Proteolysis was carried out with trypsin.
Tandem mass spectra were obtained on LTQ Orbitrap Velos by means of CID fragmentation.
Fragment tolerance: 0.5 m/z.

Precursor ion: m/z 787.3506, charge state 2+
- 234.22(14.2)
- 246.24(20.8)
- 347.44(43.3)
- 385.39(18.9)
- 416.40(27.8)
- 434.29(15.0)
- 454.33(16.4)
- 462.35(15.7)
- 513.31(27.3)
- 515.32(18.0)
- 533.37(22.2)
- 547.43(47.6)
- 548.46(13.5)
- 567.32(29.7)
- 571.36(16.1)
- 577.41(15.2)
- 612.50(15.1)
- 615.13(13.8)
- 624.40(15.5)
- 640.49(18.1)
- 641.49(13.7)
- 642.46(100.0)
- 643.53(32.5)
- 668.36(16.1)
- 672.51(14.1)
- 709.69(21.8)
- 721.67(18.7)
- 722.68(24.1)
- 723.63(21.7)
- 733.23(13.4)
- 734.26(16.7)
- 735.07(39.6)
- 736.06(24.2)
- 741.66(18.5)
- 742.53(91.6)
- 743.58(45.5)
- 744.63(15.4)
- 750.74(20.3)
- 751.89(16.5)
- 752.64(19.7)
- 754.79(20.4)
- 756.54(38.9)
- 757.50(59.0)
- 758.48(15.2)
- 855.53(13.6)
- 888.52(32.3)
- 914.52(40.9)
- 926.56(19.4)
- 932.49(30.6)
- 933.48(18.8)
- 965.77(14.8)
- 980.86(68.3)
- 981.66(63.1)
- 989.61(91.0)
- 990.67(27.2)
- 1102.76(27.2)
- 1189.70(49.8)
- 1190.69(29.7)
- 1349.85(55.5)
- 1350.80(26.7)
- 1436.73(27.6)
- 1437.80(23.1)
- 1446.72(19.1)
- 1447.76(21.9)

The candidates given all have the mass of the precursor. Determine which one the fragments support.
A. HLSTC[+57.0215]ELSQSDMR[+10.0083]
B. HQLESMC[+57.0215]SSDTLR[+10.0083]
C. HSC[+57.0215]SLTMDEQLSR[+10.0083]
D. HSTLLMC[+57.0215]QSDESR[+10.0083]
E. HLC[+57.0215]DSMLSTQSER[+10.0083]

C, i.e. HSC[+57.0215]SLTMDEQLSR[+10.0083]. Matching b and y ions: 2 for A, 2 for B, 11 for C, 3 for D and 2 for E.

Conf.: secure
Interpreted peaks:
642.46 → y5
989.61 → y8
757.50 → y6
1349.85 → y11
1189.70 → y10
914.52 → b8-H2O
643.53 → y5 iso1
888.52 → y7
932.49 → b8
1190.69 → y10 iso1
567.32 → b5-H2O
1436.73 → y12
513.31 → y4
1102.76 → y9
990.67 → y8 iso1
1350.80 → y11 iso1
1437.80 → y12 iso1
385.39 → y3
933.48 → b8 iso1
454.33 → b4-H2O
668.36 → b6-H2O
624.40 → y5-H2O
758.48 → y6 iso1